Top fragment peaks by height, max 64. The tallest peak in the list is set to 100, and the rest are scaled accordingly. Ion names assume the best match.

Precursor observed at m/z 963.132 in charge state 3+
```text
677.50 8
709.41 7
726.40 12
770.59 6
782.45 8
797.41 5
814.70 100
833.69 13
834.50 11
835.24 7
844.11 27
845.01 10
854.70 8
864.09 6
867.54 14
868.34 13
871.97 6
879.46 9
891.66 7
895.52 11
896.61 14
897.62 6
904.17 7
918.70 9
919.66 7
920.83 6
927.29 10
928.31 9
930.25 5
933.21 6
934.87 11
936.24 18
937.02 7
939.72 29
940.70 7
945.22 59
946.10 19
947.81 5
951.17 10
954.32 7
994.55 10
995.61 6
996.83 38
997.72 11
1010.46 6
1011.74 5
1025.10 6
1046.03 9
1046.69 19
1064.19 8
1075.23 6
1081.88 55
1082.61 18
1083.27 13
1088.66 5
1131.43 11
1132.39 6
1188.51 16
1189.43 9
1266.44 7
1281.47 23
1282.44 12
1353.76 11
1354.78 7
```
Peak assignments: y13++ (677.50); b5-NH3 (709.41); b5 (726.40); y8 (782.45); b6 (797.41); y16++ (833.69); y24+++ (854.70); b7-NH3 (879.46); y9 (895.52); b7 (896.61); b7 13C (897.62); y18++ (939.72); b16++ (947.81); y10 (994.55); y10 13C (995.61); y19++ (996.83); b8 (1010.46); y20++ (1046.03); y21++ (1081.88); y22++ (1131.43); y23++ (1188.51); y24++ (1281.47); y13 (1353.76); y13 13C (1354.78)
Best candidate: YYWNVAVNPDPSKPYVVLDMTSSGGK [0.99]
Modified residues: none; Intensity explained: 38%; Cleavages seen: 12 of 25; Observed mass: 2886.374 Da

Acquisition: This sample is of Chlamydomonas reinhardtii origin. Digestion protease: trypsin. Low-resolution MS/MS; allow 0.5 m/z on fragment masses.